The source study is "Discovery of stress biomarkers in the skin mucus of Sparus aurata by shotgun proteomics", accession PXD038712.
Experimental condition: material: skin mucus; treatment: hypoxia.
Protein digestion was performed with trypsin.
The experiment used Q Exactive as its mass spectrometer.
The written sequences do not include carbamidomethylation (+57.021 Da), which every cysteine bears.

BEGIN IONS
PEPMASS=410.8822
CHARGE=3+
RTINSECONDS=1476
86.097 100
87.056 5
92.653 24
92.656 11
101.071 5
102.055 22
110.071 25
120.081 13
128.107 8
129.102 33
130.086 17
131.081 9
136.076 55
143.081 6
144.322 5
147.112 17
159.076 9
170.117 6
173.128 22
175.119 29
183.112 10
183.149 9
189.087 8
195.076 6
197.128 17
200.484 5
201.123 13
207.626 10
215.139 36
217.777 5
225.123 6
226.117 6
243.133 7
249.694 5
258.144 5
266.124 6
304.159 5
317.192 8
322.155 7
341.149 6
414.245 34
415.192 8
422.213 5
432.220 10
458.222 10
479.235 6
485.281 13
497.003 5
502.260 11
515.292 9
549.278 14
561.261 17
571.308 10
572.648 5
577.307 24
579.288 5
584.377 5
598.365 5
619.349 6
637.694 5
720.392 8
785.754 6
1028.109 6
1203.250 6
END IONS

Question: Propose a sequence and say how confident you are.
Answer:
#1 KVDDIVEQER - 99%

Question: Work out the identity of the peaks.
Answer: 86.097 [imm(L/I)], 101.071 [imm(Q)], 102.055 [imm(E)], 175.119 [y1], 304.159 [y2], 322.155 [y5-NH3 2+], 415.192 [y3-NH3], 432.220 [y3], 458.222 [b4], 561.261 [y4], 571.308 [b5]